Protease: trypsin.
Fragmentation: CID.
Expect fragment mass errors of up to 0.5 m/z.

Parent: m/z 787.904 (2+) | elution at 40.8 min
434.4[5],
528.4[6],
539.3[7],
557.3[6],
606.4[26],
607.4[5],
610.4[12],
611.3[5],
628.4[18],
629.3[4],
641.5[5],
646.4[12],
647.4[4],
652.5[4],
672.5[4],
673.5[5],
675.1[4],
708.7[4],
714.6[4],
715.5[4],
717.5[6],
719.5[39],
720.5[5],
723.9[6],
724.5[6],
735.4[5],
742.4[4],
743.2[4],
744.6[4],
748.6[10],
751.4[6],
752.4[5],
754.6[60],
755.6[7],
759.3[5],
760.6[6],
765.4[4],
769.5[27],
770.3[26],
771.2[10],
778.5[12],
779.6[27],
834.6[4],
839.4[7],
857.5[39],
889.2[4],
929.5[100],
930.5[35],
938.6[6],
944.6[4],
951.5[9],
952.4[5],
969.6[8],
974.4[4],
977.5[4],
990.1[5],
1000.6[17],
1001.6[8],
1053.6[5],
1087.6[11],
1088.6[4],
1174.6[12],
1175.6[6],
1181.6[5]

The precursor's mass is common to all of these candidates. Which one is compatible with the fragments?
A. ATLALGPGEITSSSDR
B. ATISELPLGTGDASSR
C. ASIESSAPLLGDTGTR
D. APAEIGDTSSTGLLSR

ASIESSAPLLGDTGTR, option C.

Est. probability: 0.99
Assigned peaks: y4 434.4 | b6-H2O 557.3 | y6 606.4 | y6 13C 607.4 | b7-H2O 628.4 | b7-H2O 13C 629.3 | b7 646.4 | b7 13C 647.4 | y7 719.5 | y7 13C 720.5 | y9 929.5 | y9 13C 930.5 | b10-H2O 951.5 | b10-H2O 13C 952.4 | b10 969.6 | y10 1000.6 | y10 13C 1001.6 | y11 1087.6 | y11 13C 1088.6 | y12 1174.6 | y12 13C 1175.6